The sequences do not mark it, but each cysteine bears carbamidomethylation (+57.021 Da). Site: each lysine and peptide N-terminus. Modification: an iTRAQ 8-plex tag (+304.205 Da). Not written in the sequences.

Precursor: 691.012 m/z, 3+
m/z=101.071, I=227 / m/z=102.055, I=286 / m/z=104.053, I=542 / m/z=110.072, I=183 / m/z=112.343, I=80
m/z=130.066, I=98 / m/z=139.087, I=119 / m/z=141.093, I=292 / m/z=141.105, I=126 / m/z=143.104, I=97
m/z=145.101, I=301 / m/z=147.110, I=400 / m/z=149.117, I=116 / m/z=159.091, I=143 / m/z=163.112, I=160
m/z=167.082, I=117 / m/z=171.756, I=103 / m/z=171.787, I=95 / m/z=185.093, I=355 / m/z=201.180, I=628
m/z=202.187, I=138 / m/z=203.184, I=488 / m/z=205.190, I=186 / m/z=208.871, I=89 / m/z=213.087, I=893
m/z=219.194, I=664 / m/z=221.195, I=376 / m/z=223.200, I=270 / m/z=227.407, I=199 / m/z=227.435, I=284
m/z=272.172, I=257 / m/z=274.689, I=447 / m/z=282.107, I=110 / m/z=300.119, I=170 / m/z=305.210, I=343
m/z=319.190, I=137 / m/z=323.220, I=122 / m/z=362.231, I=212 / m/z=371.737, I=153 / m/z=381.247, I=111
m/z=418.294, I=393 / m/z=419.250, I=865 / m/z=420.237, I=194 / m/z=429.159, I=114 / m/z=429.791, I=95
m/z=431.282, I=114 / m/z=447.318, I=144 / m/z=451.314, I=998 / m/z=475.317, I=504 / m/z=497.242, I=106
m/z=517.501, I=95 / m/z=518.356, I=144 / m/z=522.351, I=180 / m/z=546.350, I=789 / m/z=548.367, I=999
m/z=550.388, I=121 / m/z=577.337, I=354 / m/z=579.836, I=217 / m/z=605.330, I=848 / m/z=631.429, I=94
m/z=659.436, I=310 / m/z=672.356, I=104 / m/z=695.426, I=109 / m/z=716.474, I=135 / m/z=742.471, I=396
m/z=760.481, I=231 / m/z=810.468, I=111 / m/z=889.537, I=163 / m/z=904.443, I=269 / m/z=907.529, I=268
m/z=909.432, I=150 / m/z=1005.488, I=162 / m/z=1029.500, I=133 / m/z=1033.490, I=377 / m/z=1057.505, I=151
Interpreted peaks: 451.314 y1+; 548.367 y2+; 274.689 y2++; 695.426 y3+; 810.468 y4+; 907.529 y5+; 419.250 b1+; 605.330 b2+; 904.443 b5+; 1033.490 b6+; 577.337 a2+; 1005.488 a6+; 282.107 PSD-H2O internal; 300.119 PSD internal; 429.159 PSDE internal; 102.055 imm(E); 104.053 imm(M); 159.091 imm(W); 305.210 tag ion
Top candidate: NWPSDEMPDFPK
Estimated confidence: almost certain
Alternative assignments: none
Modifications: only the fixed ones; Monoisotopic mass: 2070.0342 Da; Intensity explained: 37%; Backbone bonds with an ion: 9 of 11; Observed mass: 2070.014 Da; Stretches of unproven order: P3-D5

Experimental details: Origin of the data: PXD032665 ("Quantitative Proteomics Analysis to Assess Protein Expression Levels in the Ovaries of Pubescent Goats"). The biological material was derived from Capra hircus. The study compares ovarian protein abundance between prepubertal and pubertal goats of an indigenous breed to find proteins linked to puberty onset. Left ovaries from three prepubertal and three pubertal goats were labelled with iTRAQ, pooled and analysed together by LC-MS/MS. Sample details: strain: Anhui white goat; material: ovary; itraq mix: prepubertal and pubertal ovaries. The peptides result from digestion with trypsin. What were the spectra measured on? Q Exactive HF.